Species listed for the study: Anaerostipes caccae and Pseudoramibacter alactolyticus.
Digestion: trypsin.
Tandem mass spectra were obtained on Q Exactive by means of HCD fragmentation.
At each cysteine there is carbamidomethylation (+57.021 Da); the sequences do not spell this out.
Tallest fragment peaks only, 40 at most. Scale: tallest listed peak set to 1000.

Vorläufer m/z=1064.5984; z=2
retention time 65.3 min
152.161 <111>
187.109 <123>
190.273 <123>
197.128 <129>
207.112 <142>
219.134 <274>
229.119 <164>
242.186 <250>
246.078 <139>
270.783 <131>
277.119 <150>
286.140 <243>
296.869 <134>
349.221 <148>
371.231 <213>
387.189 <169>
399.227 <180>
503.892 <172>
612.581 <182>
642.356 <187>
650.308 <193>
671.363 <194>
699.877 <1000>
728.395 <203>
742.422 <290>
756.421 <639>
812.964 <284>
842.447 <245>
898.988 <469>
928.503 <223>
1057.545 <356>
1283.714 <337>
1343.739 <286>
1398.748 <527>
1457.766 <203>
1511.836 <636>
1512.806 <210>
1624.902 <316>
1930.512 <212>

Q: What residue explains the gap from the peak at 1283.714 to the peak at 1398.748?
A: Gap of 115.034 observed, consistent with residue mass 115.027 for aspartate (D).

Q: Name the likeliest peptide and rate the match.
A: LKEAQTKEEILDIIGDLTV (0.99)

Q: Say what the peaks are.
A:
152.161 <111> [none]
187.109 <123> [none]
190.273 <123> [none]
197.128 <129> [none]
207.112 <142> [none]
219.134 <274> [y2]
229.119 <164> [int. LD]
242.186 <250> [b2]
246.078 <139> [none]
270.783 <131> [none]
277.119 <150> [none]
286.140 <243> [int. IGD]
296.869 <134> [none]
349.221 <148> [none]
371.231 <213> [b3]
387.189 <169> [int. KEE]
399.227 <180> [int. DIIG]
503.892 <172> [none]
612.581 <182> [none]
642.356 <187> [b11 2+]
650.308 <193> [none]
671.363 <194> [b6]
699.877 <1000> [b12 2+]
728.395 <203> [none]
742.422 <290> [none]
756.421 <639> [b13 2+]
812.964 <284> [b14 2+]
842.447 <245> [none]
898.988 <469> [b16 2+]
928.503 <223> [b8]
1057.545 <356> [b9]
1283.714 <337> [b11]
1343.739 <286> [none]
1398.748 <527> [b12]
1457.766 <203> [none]
1511.836 <636> [b13]
1512.806 <210> [none]
1624.902 <316> [b14]
1930.512 <212> [none]

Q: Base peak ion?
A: The ion at m/z 699.877 is b12 2+, corresponding to the first 12 residues (LKEAQTKEEILD), charge 2+.